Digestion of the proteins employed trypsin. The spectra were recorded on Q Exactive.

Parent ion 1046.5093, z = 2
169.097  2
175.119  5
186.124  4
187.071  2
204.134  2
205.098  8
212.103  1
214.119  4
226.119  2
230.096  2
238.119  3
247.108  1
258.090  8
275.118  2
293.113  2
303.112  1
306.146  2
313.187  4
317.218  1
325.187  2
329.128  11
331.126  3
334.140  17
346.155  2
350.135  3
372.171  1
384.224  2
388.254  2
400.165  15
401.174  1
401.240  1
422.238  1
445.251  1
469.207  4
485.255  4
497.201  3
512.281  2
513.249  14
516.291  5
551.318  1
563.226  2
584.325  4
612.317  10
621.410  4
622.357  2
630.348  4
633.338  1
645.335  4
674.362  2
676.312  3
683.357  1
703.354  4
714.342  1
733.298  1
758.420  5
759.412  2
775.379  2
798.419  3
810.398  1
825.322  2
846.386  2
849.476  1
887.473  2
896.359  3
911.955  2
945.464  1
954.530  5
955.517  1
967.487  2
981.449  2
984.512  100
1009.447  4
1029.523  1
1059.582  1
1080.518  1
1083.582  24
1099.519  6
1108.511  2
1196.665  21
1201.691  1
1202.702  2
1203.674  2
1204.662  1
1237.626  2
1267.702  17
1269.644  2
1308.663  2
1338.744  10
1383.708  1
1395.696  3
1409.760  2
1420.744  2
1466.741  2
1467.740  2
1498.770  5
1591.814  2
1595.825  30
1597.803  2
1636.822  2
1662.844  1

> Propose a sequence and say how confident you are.
FGEYPC(+57.02)AALVPEIEAGNVR (0.99)

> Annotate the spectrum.
y1 175.119 | int GE 187.071 | b2 205.098 | int PC(+57.02)-28 230.096 | int PC(+57.02) 258.090 | int EY 293.113 | int C(+57.02)AA 303.112 | a3 306.146 | int PC(+57.02)A 329.128 | b3 334.140 | int GEY 350.135 | int PC(+57.02)AA 400.165 | y4 445.251 | a4 469.207 | b4 497.201 | int PC(+57.02)AAL 513.249 | y5 516.291 | int PC(+57.02)AALV 612.317 | y6 645.335 | y7 758.420 | y15(2+) 798.419 | b7 825.322 | b8 896.359 | y9-17 967.487 | a9 981.449 | y9 984.512 | b9 1009.447 | a10 1080.518 | y10 1083.582 | b10 1108.511 | y11 1196.665 | y12 1267.702 | y13 1338.744 | y14 1498.770 | y15 1595.825
Apparently also in the isolation window: NVVAAGLASAC(+57.02)EVQVAYAIGK (2+, m/z 1046.05): y2 204.134 | b2 214.119 | b3 313.187 | y3 317.218 | b4 384.224 | y4 388.254 | b6 512.281 | y5 551.318 | y6 622.357 | y11 1237.626 | y12 1308.663 | y13 1395.696 | y14 1466.741